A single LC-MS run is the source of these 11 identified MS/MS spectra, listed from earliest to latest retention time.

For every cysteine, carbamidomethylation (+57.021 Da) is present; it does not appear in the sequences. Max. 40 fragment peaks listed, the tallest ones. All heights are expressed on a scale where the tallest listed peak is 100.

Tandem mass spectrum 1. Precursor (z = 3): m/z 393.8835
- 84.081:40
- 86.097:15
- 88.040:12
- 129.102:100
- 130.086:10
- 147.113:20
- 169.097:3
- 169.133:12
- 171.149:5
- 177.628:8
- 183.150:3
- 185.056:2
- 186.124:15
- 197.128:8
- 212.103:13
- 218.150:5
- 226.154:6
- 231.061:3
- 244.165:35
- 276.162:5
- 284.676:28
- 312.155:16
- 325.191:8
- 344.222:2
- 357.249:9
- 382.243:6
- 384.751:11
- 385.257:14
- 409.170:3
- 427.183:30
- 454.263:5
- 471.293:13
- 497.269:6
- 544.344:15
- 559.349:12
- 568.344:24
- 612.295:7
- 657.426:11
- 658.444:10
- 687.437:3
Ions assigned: 147.113 [y1]; 244.165 [y2]; 357.249 [y3]; 471.293 [y4]; 568.344 [y5]; 284.676 [y5(2+)]; 186.124 [b2]; 382.243 [b4]; 497.269 [b5]; 612.295 [b6]; 129.102 [y1-H2O]; 130.086 [y1-NH3]; 226.154 [y2-H2O]; 454.263 [y4-NH3]; 276.162 [y5-NH3(2+)]; 169.097 [b2-NH3]; 312.155 [internal-PVD]; 427.183 [internal-PVDD]; 84.081 [K-NH3 immonium]; 86.097 [L/I immonium]; 88.040 [D immonium]
Candidate sequences:
1. GKPVDDPNLPK 99%
Intensity explained: 73%; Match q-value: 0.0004

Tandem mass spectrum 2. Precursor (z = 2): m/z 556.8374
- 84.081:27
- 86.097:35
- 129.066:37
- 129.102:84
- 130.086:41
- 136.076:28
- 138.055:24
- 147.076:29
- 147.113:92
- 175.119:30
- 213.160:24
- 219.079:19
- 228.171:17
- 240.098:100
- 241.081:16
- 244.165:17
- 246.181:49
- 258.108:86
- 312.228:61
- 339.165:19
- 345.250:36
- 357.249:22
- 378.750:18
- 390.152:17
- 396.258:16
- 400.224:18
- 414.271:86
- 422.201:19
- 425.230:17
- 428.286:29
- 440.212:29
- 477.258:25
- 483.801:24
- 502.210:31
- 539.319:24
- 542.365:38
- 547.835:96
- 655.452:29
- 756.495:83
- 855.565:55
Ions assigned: 147.113 [y1]; 246.181 [y2]; 414.271 [y4]; 542.365 [y5]; 655.452 [y6]; 756.495 [y7]; 378.750 [y7(2+)]; 855.565 [y8]; 428.286 [y8(2+)]; 258.108 [b2]; 129.102 [y1-H2O]; 130.086 [y1-NH3]; 228.171 [y2-H2O]; 396.258 [y4-H2O]; 483.801 [y9-NH3(2+)]; 240.098 [b2-H2O]; 241.081 [b2-NH3]; 339.165 [b3-H2O]; 440.212 [b4-H2O]; 547.835 [precursor-H2O(2+)]; 84.081 [K-NH3 immonium]; 86.097 [L/I immonium]
Candidate sequences:
1. EQVTLKPAVK 99%
Intensity explained: 69%; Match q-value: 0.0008

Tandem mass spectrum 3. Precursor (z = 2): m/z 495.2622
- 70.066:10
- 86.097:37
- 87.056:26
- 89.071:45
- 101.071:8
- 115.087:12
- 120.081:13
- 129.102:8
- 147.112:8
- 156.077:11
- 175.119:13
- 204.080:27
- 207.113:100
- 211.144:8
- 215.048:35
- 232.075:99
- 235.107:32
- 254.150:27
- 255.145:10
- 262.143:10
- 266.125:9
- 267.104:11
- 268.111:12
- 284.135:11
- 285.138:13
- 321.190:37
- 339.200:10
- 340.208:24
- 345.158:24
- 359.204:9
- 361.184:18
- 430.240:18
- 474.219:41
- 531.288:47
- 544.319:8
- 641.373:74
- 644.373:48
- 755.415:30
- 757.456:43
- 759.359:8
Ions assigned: 175.119 [y1]; 544.319 [y4]; 641.373 [y5]; 321.190 [y5(2+)]; 755.415 [y6]; 235.107 [b2]; 207.113 [a2]; 70.066 [P immonium]; 86.097 [L/I immonium]; 87.056 [N immonium]; 101.071 [Q immonium]; 120.081 [F immonium]
Candidate sequences:
1. SFNPQQLR 99%
Intensity explained: 37%; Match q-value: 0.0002

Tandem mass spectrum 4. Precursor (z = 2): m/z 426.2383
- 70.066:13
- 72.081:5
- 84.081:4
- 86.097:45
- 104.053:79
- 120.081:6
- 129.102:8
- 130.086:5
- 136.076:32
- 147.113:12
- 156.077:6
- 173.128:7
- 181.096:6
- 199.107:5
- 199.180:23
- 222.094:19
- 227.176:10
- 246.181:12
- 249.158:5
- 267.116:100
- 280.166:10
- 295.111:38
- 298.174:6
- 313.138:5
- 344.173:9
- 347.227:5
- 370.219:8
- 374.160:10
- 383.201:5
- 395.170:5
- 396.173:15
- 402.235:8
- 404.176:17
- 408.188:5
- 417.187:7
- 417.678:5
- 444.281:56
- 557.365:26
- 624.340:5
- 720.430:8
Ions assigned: 147.113 [y1]; 246.181 [y2]; 347.227 [y3]; 444.281 [y4]; 557.365 [y5]; 720.430 [y6]; 295.111 [b2]; 129.102 [y1-H2O]; 130.086 [y1-NH3]; 267.116 [a2]; 181.096 [internal-PT-H2O]; 199.107 [internal-PT]; 280.166 [internal-PTV-H2O]; 298.174 [internal-PTV]; 70.066 [P immonium]; 72.081 [V immonium]; 84.081 [K-NH3 immonium]; 86.097 [L/I immonium]; 104.053 [M immonium]; 136.076 [Y immonium]
Candidate sequences:
1. MYIPTVK 99%
Intensity explained: 73%; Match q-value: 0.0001

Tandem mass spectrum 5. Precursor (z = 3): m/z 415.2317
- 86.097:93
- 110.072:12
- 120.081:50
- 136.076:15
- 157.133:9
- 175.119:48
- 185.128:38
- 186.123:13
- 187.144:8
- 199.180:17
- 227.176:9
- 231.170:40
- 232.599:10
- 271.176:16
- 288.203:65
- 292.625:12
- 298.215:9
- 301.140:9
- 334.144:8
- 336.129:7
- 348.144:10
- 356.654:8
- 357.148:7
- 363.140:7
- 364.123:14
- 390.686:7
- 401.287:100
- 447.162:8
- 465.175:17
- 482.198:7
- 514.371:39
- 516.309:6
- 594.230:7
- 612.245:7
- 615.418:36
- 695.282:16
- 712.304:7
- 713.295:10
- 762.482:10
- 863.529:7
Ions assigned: 175.119 [y1]; 288.203 [y2]; 401.287 [y3]; 514.371 [y4]; 615.418 [y5]; 762.482 [y6]; 863.529 [y7]; 482.198 [b4]; 271.176 [y2-NH3]; 363.140 [b3-H2O]; 364.123 [b3-NH3]; 465.175 [b4-NH3]; 232.599 [b4-H2O(2+)]; 612.245 [b5-NH3]; 712.304 [b6-H2O]; 713.295 [b6-NH3]; 356.654 [b6-H2O(2+)]; 357.148 [b6-NH3(2+)]; 199.180 [internal-LI-CO]; 227.176 [internal-LI]; 86.097 [L/I immonium]; 110.072 [H immonium]; 120.081 [F immonium]
Candidate sequences:
1. QDHTFTLILR 99%
Intensity explained: 73%; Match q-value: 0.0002

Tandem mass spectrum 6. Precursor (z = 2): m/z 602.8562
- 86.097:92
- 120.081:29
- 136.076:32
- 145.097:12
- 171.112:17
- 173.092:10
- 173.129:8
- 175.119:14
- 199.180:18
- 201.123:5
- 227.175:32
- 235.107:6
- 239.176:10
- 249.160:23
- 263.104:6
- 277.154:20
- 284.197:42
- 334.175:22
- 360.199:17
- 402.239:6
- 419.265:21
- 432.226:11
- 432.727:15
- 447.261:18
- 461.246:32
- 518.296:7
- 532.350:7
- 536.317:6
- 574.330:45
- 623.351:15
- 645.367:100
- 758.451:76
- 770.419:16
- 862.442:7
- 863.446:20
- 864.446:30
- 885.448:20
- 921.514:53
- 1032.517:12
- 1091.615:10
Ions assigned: 175.119 [y1]; 360.199 [y3]; 461.246 [y4]; 574.330 [y5]; 645.367 [y6]; 758.451 [y7]; 921.514 [y8]; 1091.615 [y10]; 171.112 [b2]; 284.197 [b3]; 447.261 [b4]; 419.265 [a4]; 249.160 [internal-LY-CO]; 277.154 [internal-LY]; 334.175 [internal-GLY]; 86.097 [L/I immonium]; 136.076 [Y immonium]
Candidate sequences:
1. LGLYLALTGQR 99%
Intensity explained: 67%; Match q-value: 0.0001

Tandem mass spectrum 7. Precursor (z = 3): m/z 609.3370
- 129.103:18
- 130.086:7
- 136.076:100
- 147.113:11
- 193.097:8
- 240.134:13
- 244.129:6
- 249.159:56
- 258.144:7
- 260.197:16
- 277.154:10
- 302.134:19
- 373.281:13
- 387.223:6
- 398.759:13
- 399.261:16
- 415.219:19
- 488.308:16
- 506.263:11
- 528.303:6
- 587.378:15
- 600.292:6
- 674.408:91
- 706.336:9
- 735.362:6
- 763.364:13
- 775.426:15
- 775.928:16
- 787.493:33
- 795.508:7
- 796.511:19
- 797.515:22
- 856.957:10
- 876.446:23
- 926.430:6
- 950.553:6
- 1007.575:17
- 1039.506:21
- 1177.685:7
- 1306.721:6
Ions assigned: 147.113 [y1]; 260.197 [y2]; 373.281 [y3]; 488.308 [y4]; 587.378 [y5]; 674.408 [y6]; 787.493 [y7]; 950.553 [y8]; 1007.575 [y9]; 1177.685 [y11]; 1306.721 [y12]; 775.426 [y14(2+)]; 856.957 [y15(2+)]; 277.154 [b2]; 706.336 [b6]; 876.446 [b8]; 1039.506 [b9]; 129.103 [y1-H2O]; 130.086 [y1-NH3]; 249.159 [a2]; 240.134 [internal-KE-H2O]; 244.129 [internal-DK]; 258.144 [internal-KE]; 302.134 [internal-SVD]; 415.219 [internal-ISVD]; 136.076 [Y immonium]; 775.928 [y14(2+) 13C]
Candidate sequences:
1. LYDKEGLGYISVDLLK 99%
Intensity explained: 80%; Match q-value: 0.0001

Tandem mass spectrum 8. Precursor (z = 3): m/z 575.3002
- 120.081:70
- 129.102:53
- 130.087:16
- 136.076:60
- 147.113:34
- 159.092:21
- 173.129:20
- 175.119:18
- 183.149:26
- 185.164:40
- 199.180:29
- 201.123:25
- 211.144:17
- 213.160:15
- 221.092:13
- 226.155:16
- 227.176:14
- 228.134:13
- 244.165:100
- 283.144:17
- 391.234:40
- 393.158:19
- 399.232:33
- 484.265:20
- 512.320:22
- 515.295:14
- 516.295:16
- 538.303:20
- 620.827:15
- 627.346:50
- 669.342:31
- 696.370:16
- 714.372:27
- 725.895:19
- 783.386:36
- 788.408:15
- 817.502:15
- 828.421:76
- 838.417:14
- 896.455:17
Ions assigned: 147.113 [y1]; 244.165 [y2]; 391.234 [y3]; 538.303 [y4]; 669.342 [y5]; 783.386 [y6]; 399.232 [b3]; 512.320 [b4]; 627.346 [b5]; 714.372 [b6]; 828.421 [b7]; 129.102 [y1-H2O]; 130.087 [y1-NH3]; 226.155 [y2-H2O]; 696.370 [b6-H2O]; 228.134 [internal-NL]; 393.158 [internal-NMF]; 120.081 [F immonium]
Candidate sequences:
1. RLELDSNLNMFFPK 99%
Intensity explained: 59%; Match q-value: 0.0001

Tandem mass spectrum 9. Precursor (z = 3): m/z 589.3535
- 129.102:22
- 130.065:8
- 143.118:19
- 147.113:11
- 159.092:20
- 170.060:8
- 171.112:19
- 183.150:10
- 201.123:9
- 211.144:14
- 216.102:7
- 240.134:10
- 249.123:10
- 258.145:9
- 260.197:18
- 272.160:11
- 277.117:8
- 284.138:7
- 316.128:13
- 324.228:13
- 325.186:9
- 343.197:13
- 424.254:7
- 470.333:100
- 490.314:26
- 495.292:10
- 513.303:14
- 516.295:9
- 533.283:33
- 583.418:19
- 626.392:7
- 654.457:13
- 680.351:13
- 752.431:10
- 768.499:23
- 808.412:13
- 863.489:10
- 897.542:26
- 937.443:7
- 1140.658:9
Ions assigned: 147.113 [y1]; 260.197 [y2]; 470.333 [y4]; 583.418 [y5]; 654.457 [y6]; 768.499 [y7]; 897.542 [y8]; 1140.658 [y11]; 171.112 [b2]; 258.145 [b3]; 513.303 [b6]; 626.392 [b7]; 129.102 [y1-H2O]; 240.134 [b3-H2O]; 424.254 [b5-H2O]; 495.292 [b6-H2O]; 752.431 [b9-H2O]; 143.118 [a2]; 183.150 [internal-IP-CO]; 201.123 [internal-SL]; 211.144 [internal-IP]; 272.160 [internal-ASL]; 324.228 [internal-IPI]; 343.197 [internal-ASLA]
Candidate sequences:
1. VASLAALGSVENAIPILK 99%
Intensity explained: 68%; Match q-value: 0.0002

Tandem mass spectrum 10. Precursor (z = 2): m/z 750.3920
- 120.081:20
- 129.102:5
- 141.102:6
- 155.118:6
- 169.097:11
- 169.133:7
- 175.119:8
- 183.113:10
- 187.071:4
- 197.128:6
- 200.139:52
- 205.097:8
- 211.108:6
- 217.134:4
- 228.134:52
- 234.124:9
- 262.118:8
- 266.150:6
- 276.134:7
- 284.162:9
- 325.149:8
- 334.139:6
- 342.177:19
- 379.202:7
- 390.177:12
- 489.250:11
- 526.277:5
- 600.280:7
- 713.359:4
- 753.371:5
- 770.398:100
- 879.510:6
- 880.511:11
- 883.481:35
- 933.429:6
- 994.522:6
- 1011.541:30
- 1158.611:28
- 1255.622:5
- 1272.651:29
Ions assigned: 175.119 [y1]; 526.277 [y4]; 770.398 [y6]; 883.481 [y7]; 1011.541 [y8]; 1158.611 [y9]; 1272.651 [y10]; 228.134 [b2]; 342.177 [b3]; 489.250 [b4]; 753.371 [y6-NH3]; 994.522 [y8-NH3]; 1255.622 [y10-NH3]; 211.108 [b2-NH3]; 325.149 [b3-NH3]; 600.280 [b5-NH3]; 713.359 [b6-NH3]; 200.139 [a2]; 205.097 [internal-FG]; 234.124 [internal-NF-CO]; 262.118 [internal-NF]; 276.134 [internal-FQ]; 390.177 [internal-NFQ]; 120.081 [F immonium]
Candidate sequences:
1. NLNFQLPFFGFR 99%
Intensity explained: 81%; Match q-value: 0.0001

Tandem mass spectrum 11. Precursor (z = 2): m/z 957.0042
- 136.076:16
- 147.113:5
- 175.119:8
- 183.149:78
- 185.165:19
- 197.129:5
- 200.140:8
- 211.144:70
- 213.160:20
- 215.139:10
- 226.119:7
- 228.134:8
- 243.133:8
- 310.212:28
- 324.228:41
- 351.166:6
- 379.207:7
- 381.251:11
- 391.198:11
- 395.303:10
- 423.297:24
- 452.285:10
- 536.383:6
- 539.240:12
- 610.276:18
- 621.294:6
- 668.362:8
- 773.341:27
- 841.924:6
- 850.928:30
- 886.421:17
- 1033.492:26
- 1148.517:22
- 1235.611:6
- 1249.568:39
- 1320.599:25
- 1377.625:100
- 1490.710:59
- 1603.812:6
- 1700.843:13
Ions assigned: 175.119 [y1]; 379.207 [y3]; 539.240 [y4]; 610.276 [y5]; 773.341 [y6]; 886.421 [y7]; 1033.492 [y8]; 1148.517 [y9]; 1249.568 [y10]; 1320.599 [y11]; 1377.625 [y12]; 1490.710 [y13]; 1700.843 [y15]; 850.928 [y15(2+)]; 213.160 [b2]; 310.212 [b3]; 423.297 [b4]; 536.383 [b5]; 841.924 [y15-H2O(2+)]; 185.165 [a2]; 395.303 [a4]; 183.149 [internal-LP-CO]; 211.144 [internal-LP]; 324.228 [internal-LPI]; 381.251 [internal-PILG]; 452.285 [internal-PILGA]; 136.076 [Y immonium]
Candidate sequences:
1. VLPILGATDFLYACGFR 99%
Intensity explained: 89%; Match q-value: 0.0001

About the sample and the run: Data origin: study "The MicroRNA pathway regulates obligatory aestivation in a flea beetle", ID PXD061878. Material from Psylliodes chrysocephalus was analysed. Recorded for this sample: material: whole body, adult females (pool of 4). The protease here was trypsin. Instrument = Q Exactive; fragmentation = HCD.